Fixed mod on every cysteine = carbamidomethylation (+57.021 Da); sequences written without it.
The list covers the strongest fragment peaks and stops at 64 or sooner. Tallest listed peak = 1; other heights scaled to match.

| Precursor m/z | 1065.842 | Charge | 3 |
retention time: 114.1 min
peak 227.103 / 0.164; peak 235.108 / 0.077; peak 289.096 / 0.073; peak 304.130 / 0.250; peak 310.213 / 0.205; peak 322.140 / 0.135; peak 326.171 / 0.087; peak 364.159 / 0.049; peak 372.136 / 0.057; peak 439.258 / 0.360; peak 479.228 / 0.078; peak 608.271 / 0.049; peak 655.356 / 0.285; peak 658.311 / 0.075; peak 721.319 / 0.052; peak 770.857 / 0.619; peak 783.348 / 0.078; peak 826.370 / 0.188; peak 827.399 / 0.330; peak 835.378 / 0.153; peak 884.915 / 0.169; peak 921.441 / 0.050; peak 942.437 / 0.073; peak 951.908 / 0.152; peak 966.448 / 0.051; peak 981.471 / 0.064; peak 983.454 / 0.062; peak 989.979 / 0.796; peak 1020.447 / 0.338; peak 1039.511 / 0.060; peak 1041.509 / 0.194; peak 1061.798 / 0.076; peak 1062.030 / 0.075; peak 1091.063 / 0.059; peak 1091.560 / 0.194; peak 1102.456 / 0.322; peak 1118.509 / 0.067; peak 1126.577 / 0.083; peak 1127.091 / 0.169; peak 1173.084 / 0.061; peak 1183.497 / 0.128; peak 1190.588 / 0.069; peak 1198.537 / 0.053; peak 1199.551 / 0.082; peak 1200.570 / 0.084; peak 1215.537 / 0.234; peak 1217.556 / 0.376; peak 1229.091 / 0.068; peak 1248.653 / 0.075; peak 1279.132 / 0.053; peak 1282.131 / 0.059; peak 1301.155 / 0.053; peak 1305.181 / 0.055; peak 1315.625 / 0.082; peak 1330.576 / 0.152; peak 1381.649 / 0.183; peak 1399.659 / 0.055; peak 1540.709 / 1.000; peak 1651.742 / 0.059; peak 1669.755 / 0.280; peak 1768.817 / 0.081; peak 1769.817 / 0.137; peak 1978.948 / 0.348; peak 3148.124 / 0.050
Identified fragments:
y5 655.356
y7 827.399
y8 942.437
y9 1102.456
y10 1215.537
y10++ 608.271
y13 1540.709
y13++ 770.857
y14 1669.755
y14++ 835.378
y15 1768.817
y15++ 884.915
y17 1978.948
y17++ 989.979
y18++ 1039.511
y21++ 1173.084
y23++ 1301.155
b2 235.108
b3 322.140
b10 1118.509
b11 1217.556
y10-NH3 1198.537
y14-H2O 1651.742
y14-H2O++ 826.370
y17-NH3++ 981.471
b3-H2O 304.130
b11-H2O 1199.551
b25-NH3++ 1381.649
int(EP) 227.103
int(CQ) 289.096
int(LVP) 310.213
int(VEP) 326.171
int(PIVE) 439.258
y15 iso1 1769.817
ID: YASICQQN[Ammonia-loss]GLVPIVEPEVLCDGDHTLER (65%)
Precursor neutral mass: 3194.504 Da

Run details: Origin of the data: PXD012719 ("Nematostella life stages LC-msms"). The sample analysed here came from Nematostella vectensis. Protease used: trypsin. Tandem mass spectra were obtained on Q Exactive by means of HCD fragmentation.